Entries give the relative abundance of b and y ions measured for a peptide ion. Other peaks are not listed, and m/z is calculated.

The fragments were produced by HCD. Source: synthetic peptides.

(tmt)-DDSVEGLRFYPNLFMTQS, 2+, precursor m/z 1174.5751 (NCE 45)
106.050 70 y1+
234.108 60 y2+
345.197 589 b1+
460.224 999 b2+
547.256 629 b3+
624.825 70 b9++
646.325 380 b4+
706.356 110 b10++
754.883 80 b11++
775.367 450 b5+
811.904 440 b12++
832.389 559 b6+
868.446 90 b13++
941.980 40 b14++
945.473 270 b7+
1248.642 90 b9+

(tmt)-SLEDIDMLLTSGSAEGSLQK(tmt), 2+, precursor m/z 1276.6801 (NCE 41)
317.202 320 b1+
376.276 370 y1+
430.286 190 b2+
504.334 190 y2+
559.329 240 b3+
617.418 110 y3+
674.356 999 b4+
761.472 180 y5+
787.440 100 b5+
890.514 80 y6+
902.467 789 b6+
961.552 60 y7+
1033.507 280 b7+
1048.584 50 y8+
1146.591 180 b8+
1192.637 100 y10+
1259.675 50 b9+

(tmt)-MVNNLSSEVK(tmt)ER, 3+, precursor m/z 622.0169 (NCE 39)
175.119 999 y1+
304.162 50 y2+
361.211 340 b1+
380.748 240 y4++
445.269 40 y5++
460.279 220 b2+
488.785 40 y6++
532.301 70 y7++
574.322 380 b3+
645.864 40 y9++
661.419 50 y3+
688.365 480 b4+
702.886 140 y10++
752.420 200 y11++
780.945 60 b10++
801.449 80 b5+
845.466 250 b11++
888.481 60 b6+
976.562 80 y6+
1063.594 160 y7+
1104.556 50 b8+
1176.679 30 y8+
1404.764 40 y10+

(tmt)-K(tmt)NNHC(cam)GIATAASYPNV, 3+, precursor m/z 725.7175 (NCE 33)
118.086 12 y1+
232.129 200 y2+
329.182 999 y3+
476.790 59 b4++
492.245 59 y4+
556.805 94 b5++
585.316 165 b6++
587.428 24 b1+
641.858 364 b7++
677.377 458 b8++
727.901 329 b9++
763.419 423 b10++
798.938 540 b11++
815.514 24 b3+
842.454 400 b12++
923.985 82 b13++
952.573 47 b4+
1282.709 12 b7+

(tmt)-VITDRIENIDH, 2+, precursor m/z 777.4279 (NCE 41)
156.077 999 y1+
271.104 320 y2+
329.239 629 b1+
384.188 20 y3+
407.753 190 b5++
442.323 300 b2+
464.295 30 b6++
498.231 50 y4+
528.816 170 b7++
543.370 150 b3+
585.838 220 b8++
642.380 70 b9++
658.397 380 b4+
699.893 380 b10++
740.357 30 y6+
814.498 40 b5+
896.458 80 y7+
1056.625 30 b7+
1170.668 120 b8+
1225.617 50 y10+

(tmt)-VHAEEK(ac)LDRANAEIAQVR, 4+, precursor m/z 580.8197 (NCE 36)
175.119 280 y1+
233.652 999 b2++
269.171 420 b3++
329.239 509 b1+
333.692 450 b4++
398.214 130 b5++
402.246 210 y3+
466.298 849 b2+
473.283 799 y4+
483.266 290 b6++
512.277 170 b11+++
537.335 250 b3+
564.318 320 y10++
586.367 460 y5+
621.831 410 y11++
666.377 170 b4+
678.373 629 y12++
715.410 200 y6+
763.426 589 y13++
767.912 240 b11++
803.431 250 b12++
827.947 689 y14++
867.952 509 b13++
892.469 270 y15++
927.987 150 y16++

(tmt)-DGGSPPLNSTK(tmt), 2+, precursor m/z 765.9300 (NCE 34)
345.197 959 b1+
376.276 330 y1+
402.219 120 b2+
444.771 50 y6++
459.240 240 b3+
477.323 210 y2+
493.298 719 y7++
546.272 949 b4+
564.355 280 y3+
643.325 80 b5+
678.398 270 y4+
791.482 70 y5+
853.462 200 b7+
888.535 320 y6+
967.505 210 b8+
985.588 999 y7+
1054.537 110 b9+
1072.620 120 y8+
1155.584 70 b10+
1186.663 619 y10+